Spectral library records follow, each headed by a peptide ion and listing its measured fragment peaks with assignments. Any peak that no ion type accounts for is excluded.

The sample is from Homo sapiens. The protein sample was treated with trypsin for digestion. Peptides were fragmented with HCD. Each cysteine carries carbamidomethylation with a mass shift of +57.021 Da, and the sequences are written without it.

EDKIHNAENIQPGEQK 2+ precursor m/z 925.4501
129.102=11 y1-H2O
258.144=4 y2-NH3
275.169=11 y2
355.162=4 b3-H2O
412.181=11 int QPGE
461.234=4 y4
468.243=13 b4-H2O
486.253=17 b4
540.278=5 y5-H2O
558.286=100 y5
605.299=3 b5-H2O
623.310=17 b5
669.316=11 y6-NH3
682.826=10 y12++
686.344=5 y6
803.420=18 y14++
913.473=10 y8
916.445=44 parent-H2O++
916.949=62 parent-NH3++
1033.460=3 b9-H2O
1042.526=10 y9
1113.544=10 y10
1146.550=4 b10-H2O
1164.562=13 b10
1227.603=21 y11
1274.606=10 b11-H2O
1275.596=14 b11-NH3
1292.617=43 b11
1364.650=20 y12
1477.746=5 y13
Probability correct: 0.99

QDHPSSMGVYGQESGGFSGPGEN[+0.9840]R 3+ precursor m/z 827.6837
101.071=13 a1
110.071=15 H immonium
120.081=26 F immonium
136.076=100 Y immonium
175.119=32 y1
186.087=18 int GQ
217.083=8 int ES
221.091=5 int YG
258.109=11 int QE
290.146=33 y2
315.130=16 int GQE
349.151=18 int YGQ
363.140=10 b3-H2O
470.208=8 b9++
573.264=29 y5
630.284=62 y6
652.776=5 y13-H2O++
717.316=63 y7
763.310=5 y15-NH3++
783.319=8 b7
840.333=24 b8
864.384=19 y8
921.399=40 y9
922.388=31 b9-NH3
939.396=46 b9
978.429=49 y10
1065.461=51 y11
1085.445=8 b10-NH3
1102.469=19 b10
1159.476=11 b11
1194.515=16 y12
Probability correct: 0.99

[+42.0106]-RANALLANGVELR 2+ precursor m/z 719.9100
112.087=5 R-NH3 immonium
158.092=9 y1-NH3
175.119=44 y1
199.119=11 b1
271.176=11 y2-NH3
288.202=100 y2
438.210=7 b4-NH3
462.256=6 b9++
551.292=5 b5-NH3
568.320=5 b5
573.335=21 y5
681.404=7 b6
687.377=9 y6
710.905=15 parent-H2O++
711.399=41 parent-NH3++
752.441=6 b7
758.414=22 y7
871.499=19 y8
923.504=7 b9
984.584=9 y9
1022.573=8 b10
1055.619=6 y10
1123.619=7 a11
1151.615=50 b11
1169.665=5 y11
1240.699=14 y12
1264.700=12 b12
Probability correct: 0.99